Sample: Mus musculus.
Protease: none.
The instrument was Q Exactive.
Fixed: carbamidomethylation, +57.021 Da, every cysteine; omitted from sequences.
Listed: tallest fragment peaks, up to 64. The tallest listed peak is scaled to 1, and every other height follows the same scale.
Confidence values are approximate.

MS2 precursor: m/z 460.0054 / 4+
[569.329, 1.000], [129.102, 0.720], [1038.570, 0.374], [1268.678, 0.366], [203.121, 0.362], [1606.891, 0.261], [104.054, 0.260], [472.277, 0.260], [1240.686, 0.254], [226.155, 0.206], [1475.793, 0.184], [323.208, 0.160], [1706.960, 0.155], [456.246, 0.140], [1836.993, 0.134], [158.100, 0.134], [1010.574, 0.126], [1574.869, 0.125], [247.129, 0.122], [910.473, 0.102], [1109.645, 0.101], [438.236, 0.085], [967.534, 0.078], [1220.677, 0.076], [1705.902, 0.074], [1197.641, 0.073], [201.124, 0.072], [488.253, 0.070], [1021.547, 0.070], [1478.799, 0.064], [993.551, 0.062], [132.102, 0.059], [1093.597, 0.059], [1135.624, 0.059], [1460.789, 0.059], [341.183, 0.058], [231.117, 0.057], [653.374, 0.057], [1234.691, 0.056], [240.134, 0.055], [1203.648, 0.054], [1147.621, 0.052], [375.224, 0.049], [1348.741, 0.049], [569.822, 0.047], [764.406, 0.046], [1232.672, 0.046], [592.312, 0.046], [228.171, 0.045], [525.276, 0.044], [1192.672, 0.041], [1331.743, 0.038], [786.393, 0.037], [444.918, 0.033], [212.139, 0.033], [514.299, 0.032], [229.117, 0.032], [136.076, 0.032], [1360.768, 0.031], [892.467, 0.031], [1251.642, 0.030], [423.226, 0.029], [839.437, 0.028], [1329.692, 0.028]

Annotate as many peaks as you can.
132.10 (y1) | 247.13 (y2) | 375.22 (y3) | 472.28 (y4) | 569.33 (y5) | 1093.60 (y12) | 1478.80 (y15) | 1606.89 (y16) | 231.12 (b2) | 488.25 (b4) | 1197.64 (b12) | 1268.68 (b13) | 1705.90 (b17) | 229.12 (y2-H2O) | 1331.74 (y14-H2O) | 1460.79 (y15-H2O) | 1251.64 (b13-NH3) | 203.12 (a2) | 1240.69 (a13) | 1836.99 (p) | 226.16 (int PK) | 228.17 (int VK) | 323.21 (int PPK) | 341.18 (int PKD) | 438.24 (int PPKD) | 514.30 (int KEQK) | 104.05 (M immonium)

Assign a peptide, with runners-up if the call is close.
- MVKEQKGKGPGGAPPKDL - secure, 99%

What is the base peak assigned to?
The peak at m/z 569.329 is y5: the last 5 residues (PPKDL), charge 1+.